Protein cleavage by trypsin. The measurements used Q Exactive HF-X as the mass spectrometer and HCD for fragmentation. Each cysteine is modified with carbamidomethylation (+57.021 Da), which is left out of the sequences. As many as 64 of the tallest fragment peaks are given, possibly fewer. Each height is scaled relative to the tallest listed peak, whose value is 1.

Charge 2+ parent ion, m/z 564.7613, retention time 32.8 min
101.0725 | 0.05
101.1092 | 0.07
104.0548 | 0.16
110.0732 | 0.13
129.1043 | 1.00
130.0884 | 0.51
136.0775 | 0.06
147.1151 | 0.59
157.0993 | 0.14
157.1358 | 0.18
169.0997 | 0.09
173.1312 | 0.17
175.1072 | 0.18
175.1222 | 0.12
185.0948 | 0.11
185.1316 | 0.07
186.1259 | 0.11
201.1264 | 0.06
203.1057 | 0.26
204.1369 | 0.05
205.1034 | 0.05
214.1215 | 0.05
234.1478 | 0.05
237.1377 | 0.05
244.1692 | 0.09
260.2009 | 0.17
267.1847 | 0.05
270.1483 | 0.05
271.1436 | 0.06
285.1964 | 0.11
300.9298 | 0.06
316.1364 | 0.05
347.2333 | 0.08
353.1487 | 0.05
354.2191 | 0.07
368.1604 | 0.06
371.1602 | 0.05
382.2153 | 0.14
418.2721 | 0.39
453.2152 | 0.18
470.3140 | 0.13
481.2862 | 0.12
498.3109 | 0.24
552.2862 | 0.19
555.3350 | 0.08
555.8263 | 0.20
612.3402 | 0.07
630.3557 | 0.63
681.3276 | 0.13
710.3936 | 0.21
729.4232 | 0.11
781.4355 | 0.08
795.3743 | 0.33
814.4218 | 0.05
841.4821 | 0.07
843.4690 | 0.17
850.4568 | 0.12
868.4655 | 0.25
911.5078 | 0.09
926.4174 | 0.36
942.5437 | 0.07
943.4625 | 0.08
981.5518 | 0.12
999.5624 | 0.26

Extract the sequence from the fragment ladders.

Precursor neutral mass is 1127.508 Da (m/z 564.7613, charge state 2+).

Take water plus a proton (19.018) as the start and read the y series from the C-terminus:
y1 175.1222: +156.1044 = R
y3 453.2152: +278.0930 = a mass that would fit D + Y, or F + M, or M + M(+15.99)
y4 552.2862: +99.0710 = V
y5 681.3276: +129.0414 = E
y6 795.3743: +114.0467 = N
y7 926.4174: +131.0431 = M
Last y -> MH+ (whole peptide): 202.10 = a gap consistent with T + T

That gives {202.10}MNEV{278.0930}R; these steps do not settle the rest.

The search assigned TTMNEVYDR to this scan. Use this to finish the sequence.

- TT: calculated 202.095, observed 202.10
- YD: calculated 278.090, observed 278.0930
Its calculated mass is 1127.492 Da, and the precursor gives 1127.508.

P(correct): 0.99
Peak annotations:
104.0548  imm(M)
136.0775  imm(Y)
175.1222  y1
185.0948  b2-H2O
203.1057  b2
316.1364  b3-H2O
453.2152  y3
552.2862  y4
681.3276  y5
795.3743  y6
926.4174  y7